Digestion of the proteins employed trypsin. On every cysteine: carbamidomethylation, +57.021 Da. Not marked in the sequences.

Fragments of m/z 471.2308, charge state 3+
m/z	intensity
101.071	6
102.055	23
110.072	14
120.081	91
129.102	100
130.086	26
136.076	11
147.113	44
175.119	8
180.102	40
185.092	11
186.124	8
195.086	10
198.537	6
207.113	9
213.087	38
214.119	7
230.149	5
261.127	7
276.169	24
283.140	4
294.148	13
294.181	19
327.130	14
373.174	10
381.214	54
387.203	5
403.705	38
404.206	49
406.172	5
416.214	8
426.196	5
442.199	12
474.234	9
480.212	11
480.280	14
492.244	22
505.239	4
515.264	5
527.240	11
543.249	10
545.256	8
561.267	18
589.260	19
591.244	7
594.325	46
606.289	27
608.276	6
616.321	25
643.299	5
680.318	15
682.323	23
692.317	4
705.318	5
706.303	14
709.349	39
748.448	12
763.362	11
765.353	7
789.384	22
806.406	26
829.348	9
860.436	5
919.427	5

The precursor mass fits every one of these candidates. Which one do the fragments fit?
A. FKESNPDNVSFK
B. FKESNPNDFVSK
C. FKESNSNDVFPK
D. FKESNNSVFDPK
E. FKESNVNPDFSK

Answer: A

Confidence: 90%
Explained peaks: y1-H2O 129.102, imm(F) 120.081, y3 381.214, y5 594.325, y1 147.113, y6 709.349, internal PD 213.087, y7^2 403.705, b5 606.289, y7 806.406, y1-NH3 130.086, b2 276.169, imm(E) 102.055, y7-NH3 789.384, b4 492.244, b5-NH3 589.260, y2 294.181, internal NPD 327.130, y4 480.280, internal PD-CO 185.092, b4-H2O 474.234, internal NV-CO 186.124, internal NV 214.119, internal PDNV 426.196, b3-H2O 387.203, y6-NH3 692.317